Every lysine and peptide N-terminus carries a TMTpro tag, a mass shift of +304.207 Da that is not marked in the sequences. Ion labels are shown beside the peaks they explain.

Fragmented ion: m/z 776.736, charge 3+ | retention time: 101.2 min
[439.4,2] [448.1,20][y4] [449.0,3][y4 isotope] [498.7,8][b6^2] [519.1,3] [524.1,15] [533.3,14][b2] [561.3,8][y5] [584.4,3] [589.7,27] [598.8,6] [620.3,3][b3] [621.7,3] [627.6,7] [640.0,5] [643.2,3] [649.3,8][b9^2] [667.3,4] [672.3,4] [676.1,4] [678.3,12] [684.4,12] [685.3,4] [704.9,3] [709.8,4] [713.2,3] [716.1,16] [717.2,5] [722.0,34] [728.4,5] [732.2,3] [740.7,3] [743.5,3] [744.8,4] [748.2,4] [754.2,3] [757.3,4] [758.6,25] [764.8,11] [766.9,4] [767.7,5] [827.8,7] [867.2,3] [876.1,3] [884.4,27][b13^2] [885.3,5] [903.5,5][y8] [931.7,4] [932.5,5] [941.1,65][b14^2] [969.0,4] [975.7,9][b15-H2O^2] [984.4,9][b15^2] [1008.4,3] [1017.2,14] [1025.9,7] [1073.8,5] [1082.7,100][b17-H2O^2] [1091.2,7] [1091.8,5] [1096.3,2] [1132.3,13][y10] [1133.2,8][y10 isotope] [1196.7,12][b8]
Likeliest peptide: DLSQM(ox)TSITQNDIISTLQ (prob. 90%)
Mods: oxidation on M5
Elemental formula: C91[13C]7H167N23[15N]2O37S
Calculated monoisotopic mass: 2327.1851 Da
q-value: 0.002
From protein: Histone acetyltransferase KAT8 (KAT8, Q9H7Z6)
Position in protein: 384-401
Organism: Homo sapiens
Observed mass: 2327.186 Da

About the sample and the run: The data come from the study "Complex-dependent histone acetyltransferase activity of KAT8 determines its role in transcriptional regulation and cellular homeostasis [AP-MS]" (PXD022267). The sample analysed here came from Homo sapiens. The protein sample was treated with trypsin for digestion. The instrument in this experiment was Orbitrap Fusion Lumos; ions were fragmented by CID. Fragment masses are of low resolution, good to about 0.5 m/z.